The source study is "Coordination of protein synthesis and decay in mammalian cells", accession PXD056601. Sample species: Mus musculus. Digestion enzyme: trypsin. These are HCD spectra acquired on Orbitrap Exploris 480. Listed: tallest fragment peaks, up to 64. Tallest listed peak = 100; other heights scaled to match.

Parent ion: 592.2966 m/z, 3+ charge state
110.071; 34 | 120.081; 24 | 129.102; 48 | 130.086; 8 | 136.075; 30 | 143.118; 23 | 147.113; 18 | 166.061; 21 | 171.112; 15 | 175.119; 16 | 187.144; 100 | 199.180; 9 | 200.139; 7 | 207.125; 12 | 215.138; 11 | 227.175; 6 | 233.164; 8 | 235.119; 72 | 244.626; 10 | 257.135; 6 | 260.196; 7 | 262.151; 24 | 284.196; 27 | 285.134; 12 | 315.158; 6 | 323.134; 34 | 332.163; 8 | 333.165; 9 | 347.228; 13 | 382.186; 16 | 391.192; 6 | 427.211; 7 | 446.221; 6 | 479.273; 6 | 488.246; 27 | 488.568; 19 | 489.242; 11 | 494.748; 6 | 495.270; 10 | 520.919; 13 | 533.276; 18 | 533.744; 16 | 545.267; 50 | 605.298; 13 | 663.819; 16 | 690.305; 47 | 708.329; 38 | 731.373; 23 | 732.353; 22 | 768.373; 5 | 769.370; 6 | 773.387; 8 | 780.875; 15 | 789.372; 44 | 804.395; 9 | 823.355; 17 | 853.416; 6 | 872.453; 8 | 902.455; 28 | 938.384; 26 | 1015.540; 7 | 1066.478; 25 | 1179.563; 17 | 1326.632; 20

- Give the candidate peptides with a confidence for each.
  1. TLPHFIKDDYGPESR (0.99)

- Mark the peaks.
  [(110.071, "Imm-H"), (120.081, "Imm-F"), (136.075, "Imm-Y"), (175.119, "y(1)"), (187.144, "a(2)"), (207.125, "int. PH-CO"), (215.138, "b(2)"), (235.119, "int. PH"), (244.626, "y(4)^2"), (262.151, "y(2)"), (284.196, "a(3)"), (285.134, "int. HF"), (382.186, "int. PHF"), (391.192, "y(3)"), (488.246, "y(4)"), (488.568, "y(12)^3"), (495.270, "int. LPHF"), (520.919, "y(13)^3"), (533.744, "y(9)^2"), (545.267, "y(5)"), (663.819, "y(11)^2"), (708.329, "y(6)"), (732.353, "y(12)^2"), (780.875, "y(13)^2"), (823.355, "y(7)"), (938.384, "y(8)"), (1066.478, "y(9)"), (1179.563, "y(10)"), (1326.632, "y(11)")]